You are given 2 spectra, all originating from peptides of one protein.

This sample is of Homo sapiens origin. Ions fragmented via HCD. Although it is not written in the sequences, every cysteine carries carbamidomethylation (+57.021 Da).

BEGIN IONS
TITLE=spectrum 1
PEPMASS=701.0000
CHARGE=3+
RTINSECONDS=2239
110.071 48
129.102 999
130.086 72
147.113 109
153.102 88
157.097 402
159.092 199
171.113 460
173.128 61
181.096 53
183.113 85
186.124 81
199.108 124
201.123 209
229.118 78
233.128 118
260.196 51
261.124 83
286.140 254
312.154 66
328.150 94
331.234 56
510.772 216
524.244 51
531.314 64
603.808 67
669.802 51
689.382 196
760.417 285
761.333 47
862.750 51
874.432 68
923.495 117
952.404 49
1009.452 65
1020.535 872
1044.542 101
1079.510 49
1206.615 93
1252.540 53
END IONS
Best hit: HEQEEGGKWPYAGTAEAIK, probability 90%
Fragment annotation: 110.07 [immonium H], 129.10 [y1-H2O], 130.09 [y1-NH3], 147.11 [y1], 159.09 [immonium W], 260.20 [y2], 331.23 [y3], 510.77 [y10^2+], 531.31 [y5], 603.81 [y11^2+], 689.38 [y7], 760.42 [y8], 1020.54 [y10], 1206.62 [y11]

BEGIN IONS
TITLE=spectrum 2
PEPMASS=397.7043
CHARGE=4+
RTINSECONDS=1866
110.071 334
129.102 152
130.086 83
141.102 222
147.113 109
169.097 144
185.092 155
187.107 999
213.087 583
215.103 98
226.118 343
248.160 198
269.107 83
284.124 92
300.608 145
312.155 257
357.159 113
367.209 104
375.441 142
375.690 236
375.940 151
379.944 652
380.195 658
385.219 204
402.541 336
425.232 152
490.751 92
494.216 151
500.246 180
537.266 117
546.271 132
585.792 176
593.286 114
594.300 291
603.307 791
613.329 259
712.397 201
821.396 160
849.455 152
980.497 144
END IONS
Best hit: APDVPQMHVIDHTK, probability 99%
Fragment annotation: 110.07 [immonium H], 129.10 [y1-H2O], 130.09 [y1-NH3], 141.10 [a2], 147.11 [y1], 169.10 [b2], 185.09 [PD-CO internal], 187.11 [DV-CO internal], 213.09 [PD internal], 215.10 [DV internal], 226.12 [PQ internal], 248.16 [y2], 269.11 [MH internal], 284.12 [b3], 312.16 [PDV internal], 357.16 [PQM internal], 367.21 [y3-H2O], 379.94 [y13^4+], 380.20 [y13^4+ 13C], 385.22 [y3], 402.54 [y10^3+], 425.23 [y7^2+], 490.75 [y8^2+], 494.22 [PQMH internal], 500.25 [y4], 537.27 [PDVPQ internal], 546.27 [y9-NH3^2+], 593.29 [b11-H2O^2+], 594.30 [y10-H2O^2+], 603.31 [y10^2+], 613.33 [y5], 712.40 [y6], 849.46 [y7], 980.50 [y8]

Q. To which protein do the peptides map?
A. Glutamine amidotransferase-like class 1 domain-containing protein 3, mitochondrial (GATD3, P0DPI2).

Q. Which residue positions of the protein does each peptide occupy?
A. APDVPQMHVIDHTK (81-94), HEQEEGGKWPYAGTAEAIK (196-214).

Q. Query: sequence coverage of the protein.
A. Coverage: 33 of 268 residues, 12%.